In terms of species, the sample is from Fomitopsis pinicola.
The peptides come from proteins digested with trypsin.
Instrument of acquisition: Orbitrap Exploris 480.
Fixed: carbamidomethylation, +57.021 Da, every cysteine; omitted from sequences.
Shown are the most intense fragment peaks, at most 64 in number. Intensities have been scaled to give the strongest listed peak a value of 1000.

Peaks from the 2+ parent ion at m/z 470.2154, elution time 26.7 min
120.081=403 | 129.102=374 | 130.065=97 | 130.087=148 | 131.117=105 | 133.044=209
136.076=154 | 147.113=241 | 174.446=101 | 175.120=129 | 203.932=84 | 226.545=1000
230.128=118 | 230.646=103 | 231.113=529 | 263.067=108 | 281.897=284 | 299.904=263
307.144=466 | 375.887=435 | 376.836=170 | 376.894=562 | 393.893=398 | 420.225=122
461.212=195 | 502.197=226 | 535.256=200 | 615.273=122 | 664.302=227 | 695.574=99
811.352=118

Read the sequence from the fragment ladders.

The precursor is at m/z 470.2154, its charge is 2+, and its neutral mass is 938.416 Da.

y ladder, read from the C-terminal end, beginning with water plus a proton (19.018):
y1 147.113: +128.095 = K
y2 307.144: +160.031 = C(+57.02)
y3 420.225: +113.081 = L/I
y4 535.256: +115.031 = D
y5 664.302: +129.046 = E
y6 811.352: +147.050 = F
Final y -> MH+: 128.07 = Q

With a calculated mass of 938.417 Da, QFEDLCK is the matched peptide. Caveat: nothing in these steps tells L from I.

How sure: 99%
Ions assigned: Imm-F at 120.081, y1-H2O at 129.102, y1-NH3 at 130.087, Imm-C(cam) at 133.044, y1 at 147.113, y2 at 307.144, y3 at 420.225, precursor-H2O 2+ at 461.212, b4-H2O at 502.197, y4 at 535.256, b5-H2O at 615.273, y5 at 664.302, y6 at 811.352